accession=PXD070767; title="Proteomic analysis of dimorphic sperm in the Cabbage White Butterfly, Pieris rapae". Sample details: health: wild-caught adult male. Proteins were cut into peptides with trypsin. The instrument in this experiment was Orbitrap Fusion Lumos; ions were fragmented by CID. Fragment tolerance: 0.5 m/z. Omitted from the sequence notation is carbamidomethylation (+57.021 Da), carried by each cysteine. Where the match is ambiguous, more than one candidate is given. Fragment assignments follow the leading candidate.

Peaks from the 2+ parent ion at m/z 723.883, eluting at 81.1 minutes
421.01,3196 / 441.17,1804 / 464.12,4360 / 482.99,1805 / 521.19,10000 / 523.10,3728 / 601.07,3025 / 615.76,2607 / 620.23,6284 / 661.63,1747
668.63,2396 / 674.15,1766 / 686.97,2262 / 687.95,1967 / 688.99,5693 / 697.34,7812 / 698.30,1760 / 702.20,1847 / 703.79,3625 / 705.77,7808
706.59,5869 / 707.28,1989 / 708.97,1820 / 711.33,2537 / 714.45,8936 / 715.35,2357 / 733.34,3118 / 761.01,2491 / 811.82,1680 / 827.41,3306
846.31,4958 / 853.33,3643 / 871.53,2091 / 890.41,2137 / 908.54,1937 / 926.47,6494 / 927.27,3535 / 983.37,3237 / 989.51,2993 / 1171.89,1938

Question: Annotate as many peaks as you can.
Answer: y4 (464.12) | y5 (521.19) | b6 (601.07) | y12^2 (615.76) | y6 (620.23) | y7 (733.34) | b8 (827.41) | y8 (846.31) | b9 (926.47) | b10 (983.37)

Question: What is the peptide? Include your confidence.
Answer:
  TDVGEVLLVGGMTR (0.99)

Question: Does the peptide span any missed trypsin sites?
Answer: None present.

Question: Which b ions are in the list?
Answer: b6, b8, b9 and b10.

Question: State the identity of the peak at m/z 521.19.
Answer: At m/z 521.19 the ion is y5, which denotes the last 5 residues (GGMTR), charge 1+.